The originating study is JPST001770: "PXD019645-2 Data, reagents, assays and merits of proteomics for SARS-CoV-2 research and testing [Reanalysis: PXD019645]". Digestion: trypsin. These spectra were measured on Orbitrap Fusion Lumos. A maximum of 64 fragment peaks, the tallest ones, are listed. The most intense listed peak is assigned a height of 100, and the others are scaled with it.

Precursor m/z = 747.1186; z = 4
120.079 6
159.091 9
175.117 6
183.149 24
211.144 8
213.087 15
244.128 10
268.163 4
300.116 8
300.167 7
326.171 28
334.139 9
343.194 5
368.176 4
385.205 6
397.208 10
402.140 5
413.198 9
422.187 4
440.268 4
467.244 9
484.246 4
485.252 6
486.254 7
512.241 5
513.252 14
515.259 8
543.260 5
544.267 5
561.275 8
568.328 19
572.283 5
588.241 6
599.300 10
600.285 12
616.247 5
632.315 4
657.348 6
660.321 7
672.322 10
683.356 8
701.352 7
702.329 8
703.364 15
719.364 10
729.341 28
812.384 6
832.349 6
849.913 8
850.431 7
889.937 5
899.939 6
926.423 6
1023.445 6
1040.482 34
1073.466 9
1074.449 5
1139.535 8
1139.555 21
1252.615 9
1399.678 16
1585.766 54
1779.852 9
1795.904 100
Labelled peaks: 175.12 is y1 +R, 440.27 is y3 +HK, 568.33 is y5 +GA, 683.36 is y6 +D, 1040.48 is y9 +NNE, 1139.56 is y10 +V, 1252.62 is y11 +L, 467.24 is y12 3+ +F, 1585.77 is y14 +GE, 1795.90 is y16 +PI, 599.30 is y16 3+, 244.13 is b3 +SGV, 486.25 is b5 +LE, 672.32 is b6 +W, 1023.45 is y9-NH3, 512.24 is y9-NH3 2+, 561.28 is y10-H2O 2+, 889.94 is y16-NH3 2+, 1073.47 is b10-H2O, 183.15 is int. PI-CO, 211.14 is int. PI, 268.16 is int. PIG, 334.14 is int. GEF, 397.21 is int. PIGE, 120.08 is imm. F, 159.09 is imm. W
ID: SGVLEWC(+57.02)TGTVPIGEFLVNNEDGAHKR
Probability: 99%
Elemental formula: C130H201N37O42S; Monoisotopic mass: 2984.4451 Da; Explained intensity: 55%; Measured neutral mass: 2984.445 Da; Residues the ladder does not order: S1-V3, L4-E5, C7-V11, P12-I13, G14-E15, N19-E21, G23-A24, H25-K26